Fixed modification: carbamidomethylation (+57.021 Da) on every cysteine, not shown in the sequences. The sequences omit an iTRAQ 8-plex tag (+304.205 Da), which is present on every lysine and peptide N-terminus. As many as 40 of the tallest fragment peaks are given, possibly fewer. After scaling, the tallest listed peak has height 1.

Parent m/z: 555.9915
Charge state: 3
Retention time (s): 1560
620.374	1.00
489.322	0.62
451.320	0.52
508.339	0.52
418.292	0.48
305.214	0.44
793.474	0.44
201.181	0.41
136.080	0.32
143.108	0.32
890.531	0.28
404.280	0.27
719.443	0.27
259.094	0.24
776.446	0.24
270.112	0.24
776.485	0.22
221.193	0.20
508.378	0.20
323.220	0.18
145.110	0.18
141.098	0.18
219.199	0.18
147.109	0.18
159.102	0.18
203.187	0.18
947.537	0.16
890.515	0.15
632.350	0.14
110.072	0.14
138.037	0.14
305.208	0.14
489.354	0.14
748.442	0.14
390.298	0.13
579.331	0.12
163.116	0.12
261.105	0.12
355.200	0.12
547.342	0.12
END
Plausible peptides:
1) IAMVGPN(deam)GIGK 0.90
PTMs: deamidation on N7
Error: -13.1 ppm
Backbone bonds with an ion: 7 of 10
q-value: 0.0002
Observed mass: 1664.953 Da
Fragment matches: cleaved tag 305.214, a(1) 390.298, b(1) 418.292, y(1) 451.320, y(2) 508.339, b(3) 620.374, b(4) 719.443, y(5)-NH3 776.446, y(5) 793.474, y(6) 890.531, y(7) 947.537

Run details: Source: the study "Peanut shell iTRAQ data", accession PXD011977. Derived from Arachis hypogaea. Recorded for this sample: run type: fraction series; material: shell; extract: high-pH reversed-phase peptide fraction; itraq channels: mixed treatment conditions. Cleavage enzyme: trypsin. The mass spectrometer used for acquisition was TripleTOF 5600.